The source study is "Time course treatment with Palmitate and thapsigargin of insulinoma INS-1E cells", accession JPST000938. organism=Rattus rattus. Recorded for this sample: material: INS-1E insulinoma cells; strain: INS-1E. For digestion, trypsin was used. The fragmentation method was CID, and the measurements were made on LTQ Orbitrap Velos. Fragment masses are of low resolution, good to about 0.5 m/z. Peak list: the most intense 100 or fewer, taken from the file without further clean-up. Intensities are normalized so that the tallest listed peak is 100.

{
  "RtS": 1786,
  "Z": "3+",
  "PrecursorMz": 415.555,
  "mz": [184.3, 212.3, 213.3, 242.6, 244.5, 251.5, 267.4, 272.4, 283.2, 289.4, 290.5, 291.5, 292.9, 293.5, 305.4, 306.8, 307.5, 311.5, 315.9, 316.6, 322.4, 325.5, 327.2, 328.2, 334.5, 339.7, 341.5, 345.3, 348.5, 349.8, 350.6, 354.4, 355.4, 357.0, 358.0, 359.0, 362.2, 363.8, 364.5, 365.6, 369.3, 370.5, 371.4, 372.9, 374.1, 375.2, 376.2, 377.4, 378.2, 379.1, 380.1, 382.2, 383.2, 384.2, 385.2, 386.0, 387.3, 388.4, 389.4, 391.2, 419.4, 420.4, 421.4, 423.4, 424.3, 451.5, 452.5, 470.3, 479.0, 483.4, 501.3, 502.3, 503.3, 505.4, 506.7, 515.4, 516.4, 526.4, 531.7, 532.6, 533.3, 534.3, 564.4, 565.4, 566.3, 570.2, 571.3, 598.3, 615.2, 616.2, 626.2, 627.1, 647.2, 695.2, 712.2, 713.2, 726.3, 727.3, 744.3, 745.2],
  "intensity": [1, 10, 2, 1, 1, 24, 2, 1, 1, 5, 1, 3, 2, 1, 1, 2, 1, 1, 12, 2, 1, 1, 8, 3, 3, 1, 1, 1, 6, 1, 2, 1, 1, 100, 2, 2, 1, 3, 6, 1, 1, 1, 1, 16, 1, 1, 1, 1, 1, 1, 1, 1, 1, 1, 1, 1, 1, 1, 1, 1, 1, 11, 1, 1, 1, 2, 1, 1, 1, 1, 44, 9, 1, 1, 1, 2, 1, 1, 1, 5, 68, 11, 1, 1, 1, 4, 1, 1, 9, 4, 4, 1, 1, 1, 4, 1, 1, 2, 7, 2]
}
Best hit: [iTRAQ8plex]-DLPNPDNR
Certainty: 0.98
Could also be: none in contention
Theoretical neutral mass: 1243.6464 Da
Cleavages seen: 5 of 7
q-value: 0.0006
From protein: Transcription factor 20 (Tcf20, A0A8I5YBI4)
Measured neutral mass: 1243.643 Da
Residues whose order the peaks leave open: P5-D6, N7-R8
Ions assigned: 289.4 = y2; 501.3 = y4; 251.5 = y4++; 615.2 = y5; 357.0 = y6++; 420.4 = b1; 533.3 = b2; 315.9 = b3++; 744.3 = b4; 372.9 = b4++; 515.4 = b2-H2O; 363.8 = b4-H2O++; 421.4 = b1 M+1; 502.3 = y4 M+1; 516.4 = b2-H2O M+1; 534.3 = b2 M+1; 616.2 = y5 M+1; 745.2 = b4 M+1